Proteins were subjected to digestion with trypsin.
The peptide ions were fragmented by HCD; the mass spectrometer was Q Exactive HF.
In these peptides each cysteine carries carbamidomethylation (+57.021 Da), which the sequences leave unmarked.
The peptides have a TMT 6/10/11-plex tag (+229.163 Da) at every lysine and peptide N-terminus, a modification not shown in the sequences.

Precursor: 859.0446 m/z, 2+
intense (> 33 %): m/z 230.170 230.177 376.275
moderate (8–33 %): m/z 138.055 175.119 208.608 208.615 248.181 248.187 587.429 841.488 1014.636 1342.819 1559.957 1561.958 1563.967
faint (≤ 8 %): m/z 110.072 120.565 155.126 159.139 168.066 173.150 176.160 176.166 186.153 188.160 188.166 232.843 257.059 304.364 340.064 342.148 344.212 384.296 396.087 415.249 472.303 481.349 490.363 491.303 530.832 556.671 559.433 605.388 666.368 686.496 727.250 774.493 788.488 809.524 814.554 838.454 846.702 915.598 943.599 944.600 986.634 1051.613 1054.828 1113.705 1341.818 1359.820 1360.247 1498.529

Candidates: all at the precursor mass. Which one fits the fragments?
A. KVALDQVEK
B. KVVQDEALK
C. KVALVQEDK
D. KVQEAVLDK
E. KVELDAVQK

Choice D, KVQEAVLDK. For the b and y ions, the match counts are 5 for A, 4 for B, 5 for C, 11 for D and 4 for E.

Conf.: 99%
Fragment ions:
376.275: y1
491.303: y2
774.493: y5
587.429: b1
686.496: b2
814.554: b3
943.599: b4
472.303: b4++
1014.636: b5
1113.705: b6
1341.818: b8
605.388: b7-NH3++
559.433: a1
915.598: a4
230.170: whole tag